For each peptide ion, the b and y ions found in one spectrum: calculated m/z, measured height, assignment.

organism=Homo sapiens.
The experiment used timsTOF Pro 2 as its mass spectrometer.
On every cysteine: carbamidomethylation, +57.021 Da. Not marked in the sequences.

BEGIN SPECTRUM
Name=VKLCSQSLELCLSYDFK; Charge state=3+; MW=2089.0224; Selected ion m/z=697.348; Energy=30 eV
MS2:
peak 294.181 I=68 y2
peak 458.750 I=100 b8^2
peak 466.713 I=95 y7^2
peak 572.271 I=42 y4
peak 588.317 I=61 b5
peak 716.370 I=67 b12^2
peak 716.376 I=33 b6
peak 795.379 I=65 y13^2
peak 875.395 I=61 y14^2
peak 916.492 I=18 b8
peak 931.937 I=62 y15^2
peak 972.466 I=41 b16^2
peak 1045.502 I=35 y8
peak 1045.535 I=74 b9
END SPECTRUM

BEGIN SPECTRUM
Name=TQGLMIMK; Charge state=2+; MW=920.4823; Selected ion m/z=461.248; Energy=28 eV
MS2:
peak 278.153 I=89 y2
peak 287.135 I=73 b3
peak 391.237 I=70 y3
peak 400.219 I=57 b4
peak 522.278 I=64 y4
peak 531.260 I=16 b5
peak 635.362 I=36 y5
peak 644.344 I=56 b6
peak 692.383 I=100 y6
peak 820.442 I=56 y7
END SPECTRUM

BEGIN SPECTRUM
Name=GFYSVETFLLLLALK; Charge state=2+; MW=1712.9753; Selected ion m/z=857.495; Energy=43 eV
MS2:
peak 260.197 I=39 y2
peak 331.234 I=41 y3
peak 368.160 I=20 b3
peak 444.318 I=39 y4
peak 455.193 I=41 b4
peak 554.261 I=55 b5
peak 557.402 I=16 y5
peak 670.486 I=38 y6
peak 783.570 I=100 y7
peak 1160.729 I=17 y10
END SPECTRUM